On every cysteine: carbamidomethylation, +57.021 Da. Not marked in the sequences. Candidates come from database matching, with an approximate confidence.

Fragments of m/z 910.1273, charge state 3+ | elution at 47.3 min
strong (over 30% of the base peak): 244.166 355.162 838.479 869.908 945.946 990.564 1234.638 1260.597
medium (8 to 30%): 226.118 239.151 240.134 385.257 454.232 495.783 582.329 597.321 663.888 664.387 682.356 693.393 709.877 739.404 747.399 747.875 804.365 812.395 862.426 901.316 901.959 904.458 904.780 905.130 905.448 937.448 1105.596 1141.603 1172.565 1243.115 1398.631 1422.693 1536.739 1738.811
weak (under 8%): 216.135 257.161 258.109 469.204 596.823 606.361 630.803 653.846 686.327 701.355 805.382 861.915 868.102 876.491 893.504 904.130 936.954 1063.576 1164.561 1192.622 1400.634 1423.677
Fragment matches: int(SK) 216.135 | int(PQ) 226.118 | b2-H2O 239.151 | b2-NH3 240.134 | y2 244.166 | b2 257.161 | int(QE) 258.109 | int(PQE) 355.162 | b3 385.257 | int(PQEV) 454.232 | int(PQEN) 469.204 | y9^2 495.783 | b10^2 596.823 | y5 606.361 | b11^2 653.846 | b12^2 682.356 | y6 693.393 | b6 739.404 | b13^2 747.875 | b14^2 812.395 | b7 838.479 | b15^2 869.908 | y8-NH3 876.491 | y8 893.504 | precursor-H2O^3 904.130 | precursor-NH3^3 904.458 | y17-H2O^2 936.954 | y17-NH3^2 937.448 | y17^2 945.946 | y9 990.564 | b9 1063.576 | y10 1105.596 | y21^2 1172.565 | b10 1192.622 | y11 1234.638 | b22^2 1243.115 | y13 1422.693 | y14 1536.739 | b15 1738.811
Shortlist:
- KQKPQEVPQENGMEDPSISFSKPK (high, 99%)
PTMs: none
Monoisotopic mass: 2727.3538 Da
Error: +2.3 ppm
Intensity explained: 69%
Backbone bonds with an ion: 15 of 23
From protein: Nucleolar protein 56 (NOP56, O00567)
Taxon: Homo sapiens
Stretches of unproven order: K1-Q2, P4-E6, P8-Q9, S17-I18, F20-K22, P23-K24

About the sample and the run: Taxonomy: Homo sapiens. Recorded for this sample: treatment: SP1 motif DNA; method: label-free; digestion: trypsin and LysC. Cleaved with trypsin. Ion dissociation was performed by HCD.